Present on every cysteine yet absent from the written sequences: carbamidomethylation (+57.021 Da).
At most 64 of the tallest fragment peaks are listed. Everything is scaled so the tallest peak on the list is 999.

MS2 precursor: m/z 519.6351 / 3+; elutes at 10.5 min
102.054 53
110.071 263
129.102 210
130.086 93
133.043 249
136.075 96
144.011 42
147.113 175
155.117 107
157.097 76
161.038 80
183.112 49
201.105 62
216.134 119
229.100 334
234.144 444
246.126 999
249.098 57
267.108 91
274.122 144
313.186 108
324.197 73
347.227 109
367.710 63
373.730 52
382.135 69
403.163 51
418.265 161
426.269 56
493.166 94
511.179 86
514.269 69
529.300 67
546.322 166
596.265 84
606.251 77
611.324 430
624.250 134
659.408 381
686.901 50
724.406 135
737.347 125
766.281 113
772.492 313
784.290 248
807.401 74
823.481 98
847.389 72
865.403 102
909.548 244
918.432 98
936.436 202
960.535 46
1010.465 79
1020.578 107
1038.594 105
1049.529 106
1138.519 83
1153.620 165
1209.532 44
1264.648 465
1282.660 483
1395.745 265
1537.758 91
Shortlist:
  SPSVLLHVLPPQNR [0.90]
Mods: none
Chemical formula: C70H117N21O19
Mass error: +0.0 ppm
Intensity explained: 12%
Cleavages seen: 6 of 13
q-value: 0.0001
Observed mass: 1555.883 Da
Order not fixed by the main ion series: S1-P2, S3-L6, P11-R14
Matched peaks:
m/z 611.324: y5
m/z 110.071: immonium H
m/z 724.406: y6
m/z 823.481: y7
m/z 157.097: a2
m/z 514.269: y4
m/z 367.710: b7 2+
m/z 686.901: y12 2+
m/z 960.535: y8
Likely co-fragmented peptide: CLEDEHLLQAISK/3 at m/z 519.26, with y1 147.113, y2 234.144, b2 274.122, y3 347.227, b3 403.163, y4 418.265, y5 546.322, y6 659.408, y7 772.492, b6 784.290, y8 909.548, y9 1038.594, b9 1138.519, y10 1153.620, y11 1282.660, y12 1395.745

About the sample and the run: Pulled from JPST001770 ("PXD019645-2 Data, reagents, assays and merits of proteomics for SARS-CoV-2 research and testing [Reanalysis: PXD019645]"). The digestion used trypsin. Spectrometer: Orbitrap Fusion Lumos.